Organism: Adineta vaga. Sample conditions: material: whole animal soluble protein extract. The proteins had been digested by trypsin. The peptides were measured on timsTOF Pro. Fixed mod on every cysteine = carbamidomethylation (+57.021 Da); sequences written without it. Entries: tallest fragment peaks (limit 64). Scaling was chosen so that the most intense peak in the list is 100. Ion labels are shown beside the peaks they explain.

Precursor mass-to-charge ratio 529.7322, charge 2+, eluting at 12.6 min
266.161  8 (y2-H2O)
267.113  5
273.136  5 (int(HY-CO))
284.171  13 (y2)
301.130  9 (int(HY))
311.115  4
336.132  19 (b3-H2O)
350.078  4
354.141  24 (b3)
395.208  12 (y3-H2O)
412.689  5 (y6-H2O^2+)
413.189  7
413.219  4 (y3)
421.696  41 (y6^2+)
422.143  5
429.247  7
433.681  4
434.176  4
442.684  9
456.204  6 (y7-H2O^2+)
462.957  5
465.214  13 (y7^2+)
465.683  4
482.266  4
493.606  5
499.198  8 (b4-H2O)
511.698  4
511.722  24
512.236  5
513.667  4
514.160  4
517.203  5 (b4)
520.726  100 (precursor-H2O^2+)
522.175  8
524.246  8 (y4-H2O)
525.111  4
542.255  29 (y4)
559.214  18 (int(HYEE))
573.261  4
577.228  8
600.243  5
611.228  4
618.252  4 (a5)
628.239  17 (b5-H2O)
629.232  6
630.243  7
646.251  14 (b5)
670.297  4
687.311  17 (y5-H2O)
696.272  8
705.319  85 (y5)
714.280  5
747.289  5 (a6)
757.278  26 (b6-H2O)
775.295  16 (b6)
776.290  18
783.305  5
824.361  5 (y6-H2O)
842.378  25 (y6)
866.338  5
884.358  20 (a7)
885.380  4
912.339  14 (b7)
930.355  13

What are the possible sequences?
ESHYEEHK
Assignment confidence: confident, 99%

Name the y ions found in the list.
y2, y3, y4, y5, y6 and y7.